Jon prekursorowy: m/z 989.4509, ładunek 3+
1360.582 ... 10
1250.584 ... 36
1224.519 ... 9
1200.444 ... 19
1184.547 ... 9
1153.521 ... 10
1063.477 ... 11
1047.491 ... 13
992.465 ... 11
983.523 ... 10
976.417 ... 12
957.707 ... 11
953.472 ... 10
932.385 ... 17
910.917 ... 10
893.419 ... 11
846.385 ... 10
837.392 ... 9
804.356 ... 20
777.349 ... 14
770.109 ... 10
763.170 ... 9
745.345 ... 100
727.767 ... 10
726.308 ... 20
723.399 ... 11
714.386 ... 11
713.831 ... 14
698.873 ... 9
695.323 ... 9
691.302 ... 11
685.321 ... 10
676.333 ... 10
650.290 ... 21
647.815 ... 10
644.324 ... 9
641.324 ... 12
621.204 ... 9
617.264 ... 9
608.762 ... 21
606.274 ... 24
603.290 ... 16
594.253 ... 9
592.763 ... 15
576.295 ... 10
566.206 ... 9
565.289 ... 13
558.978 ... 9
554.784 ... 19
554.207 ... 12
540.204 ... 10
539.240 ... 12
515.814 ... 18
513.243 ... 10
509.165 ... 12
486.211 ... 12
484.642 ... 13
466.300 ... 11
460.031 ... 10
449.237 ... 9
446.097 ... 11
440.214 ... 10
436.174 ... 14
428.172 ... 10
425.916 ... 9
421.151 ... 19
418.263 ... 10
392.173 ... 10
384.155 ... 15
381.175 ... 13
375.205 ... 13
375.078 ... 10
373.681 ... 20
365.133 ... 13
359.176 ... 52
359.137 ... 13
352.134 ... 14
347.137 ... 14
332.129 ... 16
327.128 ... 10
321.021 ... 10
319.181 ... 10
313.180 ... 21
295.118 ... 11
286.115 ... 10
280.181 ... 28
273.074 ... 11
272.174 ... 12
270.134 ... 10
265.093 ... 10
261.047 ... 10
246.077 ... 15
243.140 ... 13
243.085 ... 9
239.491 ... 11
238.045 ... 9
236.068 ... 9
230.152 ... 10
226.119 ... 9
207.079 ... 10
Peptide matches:
1. LLGPNDLDNYSYMGYPNFFPSNENGK [toss-up, 60%]
Precursor neutral mass: 2965.331 Da
Fragment matches:
| m/z | ion |
|---|---|
| 723.399 | b7 |
| 745.345 | y7 |
| 1153.521 | y10 |
| 1184.547 | b11-18 |
| 1250.584 | y11 |

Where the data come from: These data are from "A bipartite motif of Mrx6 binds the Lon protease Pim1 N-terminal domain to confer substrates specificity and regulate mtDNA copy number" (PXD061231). Organism of origin: Saccharomyces cerevisiae. Conditions of this sample: material: mitochondria. Peptides were generated by digestion with trypsin. Instrument | impact II. The software merged each recognised isotope cluster into one peak at charge 1.